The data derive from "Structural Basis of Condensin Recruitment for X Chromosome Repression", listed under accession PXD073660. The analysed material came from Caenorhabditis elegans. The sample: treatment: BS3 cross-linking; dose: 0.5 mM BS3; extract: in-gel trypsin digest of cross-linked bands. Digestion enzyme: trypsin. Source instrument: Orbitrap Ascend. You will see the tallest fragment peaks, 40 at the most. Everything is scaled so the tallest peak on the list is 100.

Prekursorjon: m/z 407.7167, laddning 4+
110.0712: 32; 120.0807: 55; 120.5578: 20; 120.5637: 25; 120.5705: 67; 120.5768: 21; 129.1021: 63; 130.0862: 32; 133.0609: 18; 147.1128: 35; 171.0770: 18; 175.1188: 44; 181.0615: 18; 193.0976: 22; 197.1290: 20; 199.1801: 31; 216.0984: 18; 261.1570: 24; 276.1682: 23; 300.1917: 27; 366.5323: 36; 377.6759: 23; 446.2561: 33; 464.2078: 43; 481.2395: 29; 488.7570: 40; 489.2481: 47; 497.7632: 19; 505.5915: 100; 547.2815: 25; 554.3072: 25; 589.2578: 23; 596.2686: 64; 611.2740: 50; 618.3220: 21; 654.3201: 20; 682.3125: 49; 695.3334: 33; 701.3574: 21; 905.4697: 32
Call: LSQEHKPLVD(+57.02)YNK (toss-up)
Fragment matches:
- 505.5915: y12(3+)
- 596.2686: y4
- 129.1021: y1-18
- 147.1128: y1
- 695.3334: y5
- 905.4697: y7
- 110.0712: H immonium
- 130.0862: y1-17
- 261.1570: y2